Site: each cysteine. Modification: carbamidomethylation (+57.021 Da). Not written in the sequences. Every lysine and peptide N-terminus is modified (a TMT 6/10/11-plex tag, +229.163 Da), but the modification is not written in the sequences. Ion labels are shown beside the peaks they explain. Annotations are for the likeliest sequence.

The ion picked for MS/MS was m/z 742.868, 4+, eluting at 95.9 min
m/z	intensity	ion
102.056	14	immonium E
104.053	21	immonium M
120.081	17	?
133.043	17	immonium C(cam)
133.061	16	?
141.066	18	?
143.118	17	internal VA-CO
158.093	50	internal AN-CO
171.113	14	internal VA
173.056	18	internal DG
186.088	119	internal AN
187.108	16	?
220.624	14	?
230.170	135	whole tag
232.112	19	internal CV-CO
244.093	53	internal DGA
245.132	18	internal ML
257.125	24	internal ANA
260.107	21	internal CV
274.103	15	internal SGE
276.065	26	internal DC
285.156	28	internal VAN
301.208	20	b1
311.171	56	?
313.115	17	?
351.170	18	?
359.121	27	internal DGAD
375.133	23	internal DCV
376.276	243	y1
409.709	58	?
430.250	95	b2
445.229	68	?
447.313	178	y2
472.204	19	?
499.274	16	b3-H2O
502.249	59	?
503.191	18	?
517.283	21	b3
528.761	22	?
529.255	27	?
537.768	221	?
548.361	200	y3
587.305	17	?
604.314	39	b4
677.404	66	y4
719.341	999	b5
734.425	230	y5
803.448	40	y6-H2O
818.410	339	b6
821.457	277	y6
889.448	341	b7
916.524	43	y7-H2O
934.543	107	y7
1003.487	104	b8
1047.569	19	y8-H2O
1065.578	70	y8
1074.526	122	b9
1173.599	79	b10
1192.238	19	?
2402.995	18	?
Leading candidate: AESSDVANAVLDGADCVMLSGETAK (confident, 99%)
Formula: C117[13C]8H208N30[15N]2O46S2
Calculated monoisotopic mass: 2967.4571 Da
Backbone bonds with an ion: 18 of 24
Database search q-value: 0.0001
From protein: Pyruvate kinase (pklr, Q7SXK3)
Location: 350-374
Species: Danio rerio

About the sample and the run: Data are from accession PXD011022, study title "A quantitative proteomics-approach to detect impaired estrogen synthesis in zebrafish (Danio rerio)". Sample from Danio rerio. Protease used: trypsin. Spectra were acquired on Q Exactive.